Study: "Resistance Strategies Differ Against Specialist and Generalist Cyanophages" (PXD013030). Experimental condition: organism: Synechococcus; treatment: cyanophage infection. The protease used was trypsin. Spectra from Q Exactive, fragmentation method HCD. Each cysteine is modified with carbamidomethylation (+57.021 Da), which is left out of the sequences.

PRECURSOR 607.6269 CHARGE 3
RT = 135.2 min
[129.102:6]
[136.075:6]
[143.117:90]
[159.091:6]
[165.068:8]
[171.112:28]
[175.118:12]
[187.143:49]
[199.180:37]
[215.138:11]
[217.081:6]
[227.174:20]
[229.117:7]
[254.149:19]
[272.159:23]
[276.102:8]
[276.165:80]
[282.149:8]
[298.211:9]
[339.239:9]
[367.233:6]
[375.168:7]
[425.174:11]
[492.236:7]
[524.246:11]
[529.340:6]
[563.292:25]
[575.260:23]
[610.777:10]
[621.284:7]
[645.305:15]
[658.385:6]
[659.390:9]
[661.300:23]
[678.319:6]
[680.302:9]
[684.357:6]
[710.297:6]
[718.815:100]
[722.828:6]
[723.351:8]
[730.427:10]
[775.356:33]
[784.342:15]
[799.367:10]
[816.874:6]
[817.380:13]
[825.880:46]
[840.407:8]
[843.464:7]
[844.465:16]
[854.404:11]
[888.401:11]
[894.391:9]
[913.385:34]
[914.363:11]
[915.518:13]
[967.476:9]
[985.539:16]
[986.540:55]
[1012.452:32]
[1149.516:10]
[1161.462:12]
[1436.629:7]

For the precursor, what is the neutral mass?
(m/z − 1.00728) × 3 = 1819.859 Da.

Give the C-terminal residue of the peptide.
That is arginine (R).

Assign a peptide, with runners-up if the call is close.
GITIN[Deamidated]TAHVEYETDTR (confident, 99%)

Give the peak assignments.
y12²⁺ at 718.82; a2 at 143.12; y2 at 276.17; IT-CO internal at 187.14; y14²⁺ at 825.88; y7 at 913.39; y13²⁺ at 775.36; y8 at 1012.45; b2 at 171.11; b3 at 272.16; y11²⁺ at 661.30; y9²⁺ at 575.26; b3-H2O at 254.15; y6 at 784.34; y1 at 175.12; IT internal at 215.14; N[Deamidated]TAH internal at 425.17; y9 at 1149.52; y10²⁺ at 610.78; y5 at 621.28; IN[Deamidated] internal at 229.12; y4 at 492.24; y12 at 1436.63; y14-H2O²⁺ at 816.87; y12-NH3²⁺ at 710.30; b4-H2O at 367.23; N[Deamidated]T internal at 217.08; immonium Y at 136.08

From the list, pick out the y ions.
y1, y2, y4, y5, y6, y7, y8, y9, y10, y11, y12, y13 and y14.

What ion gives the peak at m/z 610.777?
What appears at m/z 610.777 is y10²⁺, namely the last 10 residues (AHVEYETDTR), charge 2+.

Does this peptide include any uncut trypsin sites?
No missed cleavages.

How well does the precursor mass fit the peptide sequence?
From the calculated m/z, 607.6269, an error of 0.0 ppm follows.